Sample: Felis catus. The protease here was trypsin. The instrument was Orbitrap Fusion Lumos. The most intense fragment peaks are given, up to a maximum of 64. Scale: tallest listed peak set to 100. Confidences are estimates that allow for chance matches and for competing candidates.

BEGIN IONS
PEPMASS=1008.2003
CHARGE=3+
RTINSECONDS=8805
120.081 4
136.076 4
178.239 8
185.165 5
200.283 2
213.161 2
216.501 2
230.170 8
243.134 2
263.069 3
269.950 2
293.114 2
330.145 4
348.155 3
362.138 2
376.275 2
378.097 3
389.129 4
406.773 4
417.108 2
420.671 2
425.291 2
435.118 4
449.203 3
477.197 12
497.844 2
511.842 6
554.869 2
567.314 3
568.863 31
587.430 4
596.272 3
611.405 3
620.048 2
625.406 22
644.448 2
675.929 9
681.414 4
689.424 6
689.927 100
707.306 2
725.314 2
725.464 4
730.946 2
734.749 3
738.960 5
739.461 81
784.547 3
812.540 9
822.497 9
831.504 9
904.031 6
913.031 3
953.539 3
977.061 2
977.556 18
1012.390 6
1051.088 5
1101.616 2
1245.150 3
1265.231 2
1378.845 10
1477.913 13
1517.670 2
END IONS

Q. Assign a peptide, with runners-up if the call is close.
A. [+229.1629]-K[+229.1629]GPAPLNLEVPSYEFTGDDM[+15.9949]VIVG, 99%

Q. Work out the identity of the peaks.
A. 689.927 (b9²⁺) | 739.461 (b10²⁺) | 568.863 (b7²⁺) | 625.406 (b8²⁺) | 977.556 (b14²⁺) | 1477.913 (b10) | 477.197 (internal PSYE) | 1378.845 (b9) | 831.504 (b12²⁺) | 812.540 (b4) | 822.497 (b12-H2O²⁺) | 230.170 (whole tag) | 904.031 (b13-H2O²⁺) | 511.842 (b6²⁺) | 1051.088 (b15²⁺) | 185.165 (internal VI-CO) | 136.076 (imm Y) | 120.081 (imm F) | 435.118 (internal GDDM[+15.9949]) | 389.129 (internal TGDD) | 406.773 (b4²⁺) | 681.414 (b9-NH3²⁺) | 330.145 (internal PSY-H2O) | 587.430 (b1) | 348.155 (internal PSY) | 1245.150 (b19²⁺) | 263.069 (internal DM[+15.9949]) | 784.547 (a4) | 913.031 (b13²⁺) | 567.314 (internal PLNLE) | 378.097 (internal DDM[+15.9949]) | 725.314 (internal PSYEFT) | 213.161 (internal VI) | 730.946 (b10-NH3²⁺) | 1101.616 (b16²⁺) | 362.138 (internal DM[+15.9949]V) | 644.448 (b2) | 293.114 (internal YE) | 243.134 (internal LE)

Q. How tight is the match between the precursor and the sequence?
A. Theoretical m/z 1008.1998; mass error +0.5 ppm.

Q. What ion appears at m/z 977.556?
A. That peak, m/z 977.556, is b14²⁺: the first 14 residues (KGPAPLNLEVPSYE), charge 2+.

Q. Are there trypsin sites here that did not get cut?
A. The number of missed sites is 1: after K1.

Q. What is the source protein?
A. Cytochrome b-c1 complex subunit Rieske, mitochondrial (UQCRFS1, A0ABI7W692), residues 251 to 274.